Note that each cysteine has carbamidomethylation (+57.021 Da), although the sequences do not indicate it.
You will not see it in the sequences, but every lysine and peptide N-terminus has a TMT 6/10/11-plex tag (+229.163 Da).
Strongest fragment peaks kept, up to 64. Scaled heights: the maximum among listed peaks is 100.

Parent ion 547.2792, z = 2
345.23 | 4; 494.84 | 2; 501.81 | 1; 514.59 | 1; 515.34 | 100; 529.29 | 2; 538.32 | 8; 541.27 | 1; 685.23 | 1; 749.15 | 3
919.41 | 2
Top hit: DQM(ox)EAVR
Confidence: strong, 90%
Mods: oxidation on M3 | Monoisotopic mass: 1092.5436 Da | Precursor mass error: +0.2 ppm | Bond coverage: 1 of 6 | Protein match: A-type potassium channel modulatory protein DPP6 (Dpp6, Q9Z218) | Location: 626-632 | Organism: Mus musculus | Residues whose order the peaks leave open: D1-V6
Assigned peaks: {"538.32": "p-H2O++", "919.41": "b6+"}

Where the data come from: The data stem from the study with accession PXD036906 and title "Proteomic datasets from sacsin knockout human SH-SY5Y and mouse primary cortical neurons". Sample origin: Mus musculus. Proteins were digested with trypsin. The method of fragmentation was CID. The fragment scans are low resolution (about ±0.5 m/z).